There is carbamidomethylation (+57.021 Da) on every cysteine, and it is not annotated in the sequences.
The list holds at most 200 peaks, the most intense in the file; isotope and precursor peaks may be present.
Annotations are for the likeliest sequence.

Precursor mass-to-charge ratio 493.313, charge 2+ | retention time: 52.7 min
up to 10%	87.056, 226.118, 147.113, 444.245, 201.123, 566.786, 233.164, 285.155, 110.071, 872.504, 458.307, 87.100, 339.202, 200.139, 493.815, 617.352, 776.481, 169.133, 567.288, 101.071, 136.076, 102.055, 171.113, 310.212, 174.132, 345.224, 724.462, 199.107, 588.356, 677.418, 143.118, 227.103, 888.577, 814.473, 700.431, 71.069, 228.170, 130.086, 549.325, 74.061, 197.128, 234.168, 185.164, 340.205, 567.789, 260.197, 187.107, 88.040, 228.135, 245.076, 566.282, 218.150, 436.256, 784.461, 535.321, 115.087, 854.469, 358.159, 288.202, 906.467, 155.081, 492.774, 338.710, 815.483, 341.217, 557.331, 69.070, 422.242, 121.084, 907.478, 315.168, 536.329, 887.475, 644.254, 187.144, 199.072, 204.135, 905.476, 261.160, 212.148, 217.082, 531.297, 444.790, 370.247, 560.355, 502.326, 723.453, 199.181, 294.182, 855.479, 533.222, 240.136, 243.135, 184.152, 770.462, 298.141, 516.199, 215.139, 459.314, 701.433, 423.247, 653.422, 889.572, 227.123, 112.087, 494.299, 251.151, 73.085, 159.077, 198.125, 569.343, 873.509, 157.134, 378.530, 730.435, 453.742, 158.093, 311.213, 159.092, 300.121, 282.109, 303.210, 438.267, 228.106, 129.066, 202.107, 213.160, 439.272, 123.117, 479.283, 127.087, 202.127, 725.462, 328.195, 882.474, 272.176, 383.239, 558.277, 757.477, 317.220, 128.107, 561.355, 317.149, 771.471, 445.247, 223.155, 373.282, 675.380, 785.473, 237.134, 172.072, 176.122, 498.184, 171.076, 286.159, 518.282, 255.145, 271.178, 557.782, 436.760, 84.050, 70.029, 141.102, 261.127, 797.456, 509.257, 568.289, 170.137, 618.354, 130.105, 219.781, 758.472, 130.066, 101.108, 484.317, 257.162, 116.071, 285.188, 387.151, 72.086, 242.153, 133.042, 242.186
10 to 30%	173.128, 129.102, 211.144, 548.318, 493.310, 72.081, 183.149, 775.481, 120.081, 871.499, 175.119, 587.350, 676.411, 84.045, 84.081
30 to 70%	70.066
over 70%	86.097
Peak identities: 175.119 -> y1, 288.202 -> y2, 548.318 -> y4, 676.411 -> y5, 338.710 -> y5 2+, 775.481 -> y6, 444.790 -> y7 2+, 211.144 -> b2, 310.212 -> b3, 158.093 -> y1-NH3, 271.178 -> y2-NH3, 531.297 -> y4-NH3, 183.149 -> a2, 493.310 -> parent 2+, 185.164 -> internal LV-CO, 213.160 -> internal LV, 228.170 -> internal VK, 70.066 -> imm P, 72.081 -> imm V, 84.081 -> imm K-NH3, 86.097 -> imm L/I, 101.108 -> imm K, 112.087 -> imm R-NH3, 136.076 -> imm Y, 71.069 -> imm P 13C, 73.085 -> imm V 13C, 87.100 -> imm L/I 13C, 176.122 -> y1 13C, 184.152 -> a2 13C, 212.148 -> b2 13C, 311.213 -> b3 13C, 493.815 -> parent 2+ 13C, 549.325 -> y4 13C, 677.418 -> y5 13C, 776.481 -> y6 13C
Hits:
1) PLVKPYLR: 98%
Mods: none
Monoisotopic mass: 984.6120 Da
Intensity explained: 45%
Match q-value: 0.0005
Neutral mass: 984.611 Da
Order not fixed by the main ion series: P5-Y6

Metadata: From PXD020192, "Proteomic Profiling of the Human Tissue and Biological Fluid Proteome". Sample from Homo sapiens. The sample: material: frontal cortex; clinical group: normal. Enzyme used for proteolysis: trypsin. These are HCD spectra acquired on Q Exactive HF.